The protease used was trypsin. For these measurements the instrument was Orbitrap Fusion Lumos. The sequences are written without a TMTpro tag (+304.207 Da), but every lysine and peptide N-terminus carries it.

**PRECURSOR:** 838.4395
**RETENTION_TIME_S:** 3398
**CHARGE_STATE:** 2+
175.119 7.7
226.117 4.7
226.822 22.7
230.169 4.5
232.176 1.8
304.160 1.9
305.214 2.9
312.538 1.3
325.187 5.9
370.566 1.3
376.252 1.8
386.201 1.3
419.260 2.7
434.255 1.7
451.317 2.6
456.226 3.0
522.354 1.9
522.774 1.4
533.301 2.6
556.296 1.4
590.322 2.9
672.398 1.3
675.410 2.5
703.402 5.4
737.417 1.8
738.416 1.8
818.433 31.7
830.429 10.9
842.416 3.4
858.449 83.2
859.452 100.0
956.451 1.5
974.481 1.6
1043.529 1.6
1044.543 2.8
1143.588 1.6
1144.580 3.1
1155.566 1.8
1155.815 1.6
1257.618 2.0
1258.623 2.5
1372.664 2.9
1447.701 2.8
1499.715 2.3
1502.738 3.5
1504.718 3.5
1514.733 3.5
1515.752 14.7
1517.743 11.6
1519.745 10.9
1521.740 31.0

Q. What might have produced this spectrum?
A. NNGIDPQVMVER (0.99)

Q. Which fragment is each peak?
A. {"y7": 858.449, "b5": 818.433, "y1": 175.119, "int PQV": 325.187, "b4": 703.402, "int PQVM": 456.226, "tag ion": 305.214, "b3": 590.322, "b1": 419.260, "b2": 533.301, "a4": 675.410, "y11 13C": 1258.623, "y11": 1257.618, "y2": 304.160, "y10": 1143.588, "b7": 1043.529, "y8-17": 956.451, "y3-17": 386.201}

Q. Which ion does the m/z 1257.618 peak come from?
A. For m/z 1257.618, the assignment is y11: the last 11 residues (NGIDPQVMVER), charge 1+.

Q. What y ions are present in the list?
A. y1, y2, y7, y10 and y11.